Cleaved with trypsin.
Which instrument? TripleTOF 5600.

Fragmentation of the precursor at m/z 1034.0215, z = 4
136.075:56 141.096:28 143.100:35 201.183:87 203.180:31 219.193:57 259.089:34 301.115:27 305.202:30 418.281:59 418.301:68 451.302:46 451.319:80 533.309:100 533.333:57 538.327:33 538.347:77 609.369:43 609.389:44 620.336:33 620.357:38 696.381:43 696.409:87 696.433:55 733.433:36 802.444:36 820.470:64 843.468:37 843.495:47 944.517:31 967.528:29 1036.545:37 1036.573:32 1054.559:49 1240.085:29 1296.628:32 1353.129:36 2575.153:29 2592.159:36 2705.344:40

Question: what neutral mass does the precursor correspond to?
Evaluating 4 × (m/z − 1.00728) gives 4132.057 Da.

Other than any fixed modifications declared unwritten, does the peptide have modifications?
Yep: an iTRAQ 8-plex tag on the N-terminus and an iTRAQ 8-plex tag on K31.

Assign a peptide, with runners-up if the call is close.
[iTRAQ8plex]-LDSLSFSYNNFEQDDERNLILQGDATFSASK[iTRAQ8plex], 99%

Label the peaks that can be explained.
imm Y = 136.075, int. QGD = 301.115, y3²⁺ = 305.202, b1 = 418.301, y1 = 451.319, b2 = 533.333, y2 = 538.347, y3 = 609.389, b3 = 620.357, y4 = 696.409, b4 = 733.433, b5 = 820.470, y5 = 843.495, y6 = 944.517, b6 = 967.528, b7-H2O = 1036.573, b7 = 1054.559, b18²⁺ = 1240.085, b19²⁺ = 1296.628, b20²⁺ = 1353.129, b19-NH3 = 2575.153, b20 = 2705.344